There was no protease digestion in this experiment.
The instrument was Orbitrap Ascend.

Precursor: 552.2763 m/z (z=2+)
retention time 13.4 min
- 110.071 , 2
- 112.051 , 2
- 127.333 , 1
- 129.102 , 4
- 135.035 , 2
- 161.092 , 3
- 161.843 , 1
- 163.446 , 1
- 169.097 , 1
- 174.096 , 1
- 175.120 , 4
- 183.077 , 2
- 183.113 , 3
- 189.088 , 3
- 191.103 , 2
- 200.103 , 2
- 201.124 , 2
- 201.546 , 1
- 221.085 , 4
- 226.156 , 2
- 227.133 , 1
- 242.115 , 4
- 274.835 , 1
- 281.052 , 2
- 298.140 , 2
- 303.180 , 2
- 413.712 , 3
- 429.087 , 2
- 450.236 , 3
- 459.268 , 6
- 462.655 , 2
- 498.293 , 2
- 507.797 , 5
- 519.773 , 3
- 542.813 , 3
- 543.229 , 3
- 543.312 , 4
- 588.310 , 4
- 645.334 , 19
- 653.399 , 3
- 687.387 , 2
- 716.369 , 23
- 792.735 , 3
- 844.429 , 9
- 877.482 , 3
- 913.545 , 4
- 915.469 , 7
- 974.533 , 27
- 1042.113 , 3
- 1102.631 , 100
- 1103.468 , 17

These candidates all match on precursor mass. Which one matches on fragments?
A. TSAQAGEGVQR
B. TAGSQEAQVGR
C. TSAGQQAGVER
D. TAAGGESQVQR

A
Count of matched b and y ions: 9 for A, 2 for B, 4 for C and 2 for D.

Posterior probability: 99%
Assignments: a2 = 161.092, y1 = 175.120, b2 = 189.088, b3-18 = 242.115, y2 = 303.180, y8-18^2 = 413.712, y4 = 459.268, y5 = 588.310, y6 = 645.334, y7 = 716.369, y8 = 844.429, y9 = 915.469